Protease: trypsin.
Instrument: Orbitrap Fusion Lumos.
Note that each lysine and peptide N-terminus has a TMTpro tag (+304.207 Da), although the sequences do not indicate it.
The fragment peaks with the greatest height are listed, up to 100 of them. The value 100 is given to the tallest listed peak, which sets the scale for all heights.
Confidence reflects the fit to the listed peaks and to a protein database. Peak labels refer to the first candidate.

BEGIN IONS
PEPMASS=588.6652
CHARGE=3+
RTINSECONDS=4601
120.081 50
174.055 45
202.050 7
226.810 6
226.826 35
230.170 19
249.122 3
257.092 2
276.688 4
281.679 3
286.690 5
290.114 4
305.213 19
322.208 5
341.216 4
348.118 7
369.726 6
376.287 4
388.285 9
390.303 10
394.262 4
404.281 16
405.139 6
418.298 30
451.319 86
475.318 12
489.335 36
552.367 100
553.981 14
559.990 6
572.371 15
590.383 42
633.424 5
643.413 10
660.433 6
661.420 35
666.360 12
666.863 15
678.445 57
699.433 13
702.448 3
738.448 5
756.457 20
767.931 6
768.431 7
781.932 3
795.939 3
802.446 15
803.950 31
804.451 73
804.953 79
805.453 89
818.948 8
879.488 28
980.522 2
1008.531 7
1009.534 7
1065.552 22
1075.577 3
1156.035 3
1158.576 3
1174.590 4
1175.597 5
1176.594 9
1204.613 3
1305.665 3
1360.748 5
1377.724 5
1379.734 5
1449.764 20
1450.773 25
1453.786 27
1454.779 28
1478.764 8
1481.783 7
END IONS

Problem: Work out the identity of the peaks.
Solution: y1 +K at 451.319 | y2 +T at 552.367 | y2++ at 276.688 | y3 +F at 699.433 | y4 +G at 756.457 | b1 +L at 418.298 | b2 +A at 489.335 | b3 +T at 590.383 | b4 +A at 661.420 | b5 +W[Dioxidation] at 879.488 | b6 +E at 1008.531 | b7 +G at 1065.552 | y3-H2O++ at 341.216 | y4-H2O at 738.448 | y4-H2O++ at 369.726 | b3-H2O at 572.371 | b4-H2O at 643.413 | a1 at 390.303 | a4 at 633.424 | int W[Dioxidation]EG at 405.139 | imm. F at 120.081 | cleaved tag at 305.213 | b6 13C at 1009.534

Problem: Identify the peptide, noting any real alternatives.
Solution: LATAW[Dioxidation]EGFTK, 90%

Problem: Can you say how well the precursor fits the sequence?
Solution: The expected m/z is 588.6656, making the error -0.7 ppm.

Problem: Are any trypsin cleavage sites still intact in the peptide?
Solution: Missed sites: 0.

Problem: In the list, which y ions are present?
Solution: y1, y2, y3 and y4.

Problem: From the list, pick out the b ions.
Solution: b1, b2, b3, b4, b5, b6 and b7.